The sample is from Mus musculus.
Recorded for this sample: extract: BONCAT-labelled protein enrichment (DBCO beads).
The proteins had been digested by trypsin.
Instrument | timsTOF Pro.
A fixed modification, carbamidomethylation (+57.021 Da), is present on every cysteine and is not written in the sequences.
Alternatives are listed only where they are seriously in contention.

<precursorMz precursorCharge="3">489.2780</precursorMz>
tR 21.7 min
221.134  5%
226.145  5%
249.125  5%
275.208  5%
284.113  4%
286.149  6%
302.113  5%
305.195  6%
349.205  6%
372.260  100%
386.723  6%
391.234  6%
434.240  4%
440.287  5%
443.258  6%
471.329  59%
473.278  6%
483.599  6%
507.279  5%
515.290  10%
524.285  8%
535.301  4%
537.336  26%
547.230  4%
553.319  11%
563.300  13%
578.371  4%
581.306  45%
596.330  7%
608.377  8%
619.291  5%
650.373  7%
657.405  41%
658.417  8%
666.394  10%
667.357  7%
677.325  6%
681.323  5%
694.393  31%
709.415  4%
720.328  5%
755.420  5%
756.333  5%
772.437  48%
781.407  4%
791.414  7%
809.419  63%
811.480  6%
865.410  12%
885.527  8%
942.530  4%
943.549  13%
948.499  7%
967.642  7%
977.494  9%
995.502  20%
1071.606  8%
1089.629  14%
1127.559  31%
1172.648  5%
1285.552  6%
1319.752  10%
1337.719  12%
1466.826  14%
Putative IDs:
#1 KFTFGLDWVPKK	firm, 99%
Precursor error: -0.5 ppm | Intensity explained: 65% | Cleavages seen: 9 of 11 | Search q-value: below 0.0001 | Species: Mus musculus | Residues the ladder does not order: F2-T3
Fragment ions:
249.125 internal-FT
275.208 y2
302.113 internal-DW
372.260 y3
386.723 y6 2+
443.258 y7 2+
471.329 y4
483.599 prec-NH3 3+
524.285 b4
563.300 b5-H2O
581.306 b5
657.405 y5
666.394 a6
694.393 b6
755.420 y6-NH3
772.437 y6
791.414 b7-H2O
809.419 b7
885.527 y7
942.530 y8
977.494 b8-H2O
995.502 b8
1071.606 y9-H2O
1089.629 y9
1172.648 y10-H2O
1337.719 y11